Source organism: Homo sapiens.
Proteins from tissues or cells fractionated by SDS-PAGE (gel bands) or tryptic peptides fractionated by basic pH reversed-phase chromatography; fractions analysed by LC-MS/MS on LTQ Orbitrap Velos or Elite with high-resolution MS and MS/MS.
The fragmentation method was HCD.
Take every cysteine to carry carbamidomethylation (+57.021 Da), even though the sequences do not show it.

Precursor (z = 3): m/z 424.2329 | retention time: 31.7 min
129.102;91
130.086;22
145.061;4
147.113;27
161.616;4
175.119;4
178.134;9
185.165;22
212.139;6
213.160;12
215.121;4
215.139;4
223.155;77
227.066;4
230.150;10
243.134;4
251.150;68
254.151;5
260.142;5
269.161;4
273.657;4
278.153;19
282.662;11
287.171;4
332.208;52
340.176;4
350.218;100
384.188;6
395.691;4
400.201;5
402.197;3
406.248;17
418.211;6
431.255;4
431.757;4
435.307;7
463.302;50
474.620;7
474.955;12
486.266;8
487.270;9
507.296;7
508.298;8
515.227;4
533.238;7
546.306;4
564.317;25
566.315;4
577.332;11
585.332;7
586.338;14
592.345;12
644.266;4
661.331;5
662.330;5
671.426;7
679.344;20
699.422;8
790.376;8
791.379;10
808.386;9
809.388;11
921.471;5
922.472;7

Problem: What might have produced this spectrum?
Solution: HIVLEDGTKMK, 99%

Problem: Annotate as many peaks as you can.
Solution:
- y1-H2O, 129.102
- y1-NH3, 130.086
- y1, 147.113
- internal IV-CO, 185.165
- internal TK-H2O, 212.139
- internal IV, 213.160
- internal LE-CO, 215.139
- a2, 223.155
- internal TK, 230.150
- internal LE, 243.134
- b2, 251.150
- y4++, 254.151
- y2-H2O, 260.142
- internal GTK-H2O, 269.161
- y5-H2O++, 273.657
- y2, 278.153
- y5++, 282.662
- internal GTK, 287.171
- b3-H2O, 332.208
- y6++, 340.176
- b3, 350.218
- y7-H2O++, 395.691
- internal DGTK, 402.197
- y3, 406.248
- internal GTKM, 418.211
- a4, 435.307
- b4, 463.302
- y4, 507.296
- y5-H2O, 546.306
- y5, 564.317
- b5, 592.345
- y6-H2O, 661.331
- y6, 679.344
- y7-H2O, 790.376
- y7, 808.386
- y8, 921.471

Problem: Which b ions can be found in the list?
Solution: b2, b3, b4 and b5.

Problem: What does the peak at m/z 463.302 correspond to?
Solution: The peak at m/z 463.302 is b4: the first 4 residues (HIVL), charge 1+.

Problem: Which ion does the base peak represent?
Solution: m/z 350.218 = b3; the first 3 residues (HIV), charge 1+.

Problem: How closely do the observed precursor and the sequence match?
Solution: From the calculated m/z, 424.2323, an error of +1.4 ppm follows.